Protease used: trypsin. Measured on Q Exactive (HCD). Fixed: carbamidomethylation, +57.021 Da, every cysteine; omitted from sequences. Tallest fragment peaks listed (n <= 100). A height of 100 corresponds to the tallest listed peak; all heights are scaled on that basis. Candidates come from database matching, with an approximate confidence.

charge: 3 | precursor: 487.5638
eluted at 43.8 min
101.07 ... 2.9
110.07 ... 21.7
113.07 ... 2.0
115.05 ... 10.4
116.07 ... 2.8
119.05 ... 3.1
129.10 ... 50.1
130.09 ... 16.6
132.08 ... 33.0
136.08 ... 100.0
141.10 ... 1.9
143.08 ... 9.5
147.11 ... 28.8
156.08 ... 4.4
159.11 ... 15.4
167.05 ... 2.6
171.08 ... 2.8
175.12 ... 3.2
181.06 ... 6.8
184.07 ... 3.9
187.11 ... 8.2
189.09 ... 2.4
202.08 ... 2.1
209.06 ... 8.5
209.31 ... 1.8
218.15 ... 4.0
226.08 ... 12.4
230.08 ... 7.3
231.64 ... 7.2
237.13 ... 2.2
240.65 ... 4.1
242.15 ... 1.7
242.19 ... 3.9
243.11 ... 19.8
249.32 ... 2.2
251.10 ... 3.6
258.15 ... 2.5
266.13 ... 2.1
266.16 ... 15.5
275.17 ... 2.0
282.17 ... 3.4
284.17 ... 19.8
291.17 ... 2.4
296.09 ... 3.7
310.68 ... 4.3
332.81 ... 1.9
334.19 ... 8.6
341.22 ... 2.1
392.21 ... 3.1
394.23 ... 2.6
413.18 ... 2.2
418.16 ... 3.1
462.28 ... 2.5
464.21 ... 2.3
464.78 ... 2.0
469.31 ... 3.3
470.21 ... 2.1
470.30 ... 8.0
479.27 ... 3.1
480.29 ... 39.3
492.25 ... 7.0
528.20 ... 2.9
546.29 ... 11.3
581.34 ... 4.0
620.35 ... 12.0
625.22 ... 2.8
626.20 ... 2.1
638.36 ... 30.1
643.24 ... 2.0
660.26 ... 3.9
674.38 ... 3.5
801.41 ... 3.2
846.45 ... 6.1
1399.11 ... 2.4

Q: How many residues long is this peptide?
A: Its length is 13 residues.

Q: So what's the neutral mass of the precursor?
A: 1459.670 Da [(m/z − 1.00728) × 3].

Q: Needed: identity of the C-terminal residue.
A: The residue is lysine (K).

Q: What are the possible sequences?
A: NQSTNDYGTPVHK [99%]

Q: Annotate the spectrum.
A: 101.07 immonium Q; 110.07 immonium H; 129.10 y1-H2O; 130.09 y1-NH3; 136.08 immonium Y; 147.11 y1; 171.08 int(ST-H2O); 189.09 int(ST); 202.08 int(ND-CO); 226.08 b2-NH3; 230.08 int(ND); 237.13 int(VH); 240.65 y4++; 243.11 b2; 266.16 y2-H2O; 282.17 y5-H2O++; 284.17 y2; 291.17 y5++; 310.68 y6-H2O++; 334.19 int(PVH); 392.21 y7-H2O++; 413.18 b4-H2O; 418.16 int(STND); 462.28 y4-H2O; 480.29 y4; 528.20 b5-NH3; 581.34 y5; 620.35 y6-H2O; 638.36 y6; 660.26 b6

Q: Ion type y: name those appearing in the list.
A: y1, y2, y4, y5 and y6.

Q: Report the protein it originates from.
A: K Homology domain-containing protein (TRIADDRAFT_53440, B3RP85, Trichoplax adhaerens), residues 273 to 285.

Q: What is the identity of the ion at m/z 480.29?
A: The peak at m/z 480.29 is the ion y4, which here means the last 4 residues (PVHK), charge 1+.

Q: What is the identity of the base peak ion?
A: m/z 136.08 is identified as immonium Y, representing the immonium ion of tyrosine.